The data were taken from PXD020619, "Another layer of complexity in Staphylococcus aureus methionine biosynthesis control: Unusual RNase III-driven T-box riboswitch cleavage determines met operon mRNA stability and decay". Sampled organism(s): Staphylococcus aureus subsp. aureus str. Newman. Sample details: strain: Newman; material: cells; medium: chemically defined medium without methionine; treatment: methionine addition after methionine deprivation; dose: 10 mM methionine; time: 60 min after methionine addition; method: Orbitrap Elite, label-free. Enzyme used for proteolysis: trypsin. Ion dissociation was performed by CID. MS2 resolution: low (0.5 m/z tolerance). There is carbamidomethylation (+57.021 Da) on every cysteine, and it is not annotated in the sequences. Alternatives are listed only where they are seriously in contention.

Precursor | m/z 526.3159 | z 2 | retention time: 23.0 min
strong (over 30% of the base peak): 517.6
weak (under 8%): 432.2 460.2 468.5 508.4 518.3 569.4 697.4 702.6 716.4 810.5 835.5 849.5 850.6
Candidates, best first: {"QILQHLATK": "99%"}
Monoisotopic mass: 1050.6186 Da
Precursor mass error: -1.3 ppm
Source protein: UvrB/UvrC motif domain protein (NWMN_0485, A0A0H3K763)
Protein positions: 37-45
Measured neutral mass: 1050.617 Da
Peak identities: p-H2O++ 517.6, y7 810.5